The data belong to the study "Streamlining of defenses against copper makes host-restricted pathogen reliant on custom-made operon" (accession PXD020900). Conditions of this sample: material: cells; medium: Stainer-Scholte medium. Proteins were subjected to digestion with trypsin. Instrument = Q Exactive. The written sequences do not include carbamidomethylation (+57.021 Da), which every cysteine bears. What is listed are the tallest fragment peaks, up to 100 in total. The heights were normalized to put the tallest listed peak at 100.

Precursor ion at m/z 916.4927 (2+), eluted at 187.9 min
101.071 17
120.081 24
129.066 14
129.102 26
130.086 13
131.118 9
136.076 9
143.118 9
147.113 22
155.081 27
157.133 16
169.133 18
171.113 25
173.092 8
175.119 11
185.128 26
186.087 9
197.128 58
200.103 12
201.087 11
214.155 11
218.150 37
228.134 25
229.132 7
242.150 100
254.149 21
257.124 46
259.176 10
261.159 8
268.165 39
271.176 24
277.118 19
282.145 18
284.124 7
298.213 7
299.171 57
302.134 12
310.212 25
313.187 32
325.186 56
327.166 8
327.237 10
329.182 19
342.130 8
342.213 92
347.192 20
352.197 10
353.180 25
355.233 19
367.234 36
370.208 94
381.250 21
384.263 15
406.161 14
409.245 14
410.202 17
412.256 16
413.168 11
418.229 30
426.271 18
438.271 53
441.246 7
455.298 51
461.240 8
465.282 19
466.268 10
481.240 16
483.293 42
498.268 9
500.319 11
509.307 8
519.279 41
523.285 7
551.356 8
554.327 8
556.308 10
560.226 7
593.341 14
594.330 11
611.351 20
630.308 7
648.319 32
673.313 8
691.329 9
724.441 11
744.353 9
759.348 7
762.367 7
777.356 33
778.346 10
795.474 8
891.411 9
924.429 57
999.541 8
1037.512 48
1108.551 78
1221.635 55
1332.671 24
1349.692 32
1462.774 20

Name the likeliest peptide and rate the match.
AGLGALQLALFEETAEAK
Confidence in the match: confident, 99%

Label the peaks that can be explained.
y(1) at 147.11, y(2) at 218.15, y(3) at 347.19, y(4) at 418.23, y(5) at 519.28, y(6) at 648.32, y(7) at 777.36, y(8) at 924.43, y(9) at 1037.51, y(10) at 1108.55, y(11) at 1221.64, y(12) at 1349.69, y(13) at 1462.77, b(2) at 129.07, b(3) at 242.15, b(4) at 299.17, b(5) at 370.21, b(6) at 483.29, b(7) at 611.35, b(8) at 724.44, b(9) at 795.47, y(1)-H2O at 129.10, y(1)-NH3 at 130.09, y(3)-H2O at 329.18, y(6)-H2O at 630.31, y(7)-H2O at 759.35, y(12)-NH3 at 1332.67, b(5)-H2O at 352.20, b(6)-H2O at 465.28, b(7)-H2O at 593.34, b(7)-NH3 at 594.33, a(2) at 101.07, a(3) at 214.16, a(4) at 271.18, a(5) at 342.21, a(6) at 455.30, internal GL-CO at 143.12, internal TA-H2O at 155.08, internal AL-CO at 157.13, internal GL at 171.11, internal TA at 173.09, internal AL at 185.13, internal AE at 201.09, internal GLG at 228.13, internal LF at 261.16, internal FE at 277.12, internal ETA-H2O at 284.12, internal LAL at 298.21, internal ETA at 302.13, internal ALQ at 313.19, internal LQL at 355.23, internal FEE at 406.16, internal ALQL at 426.27, internal ALFE at 461.24, immonium F at 120.08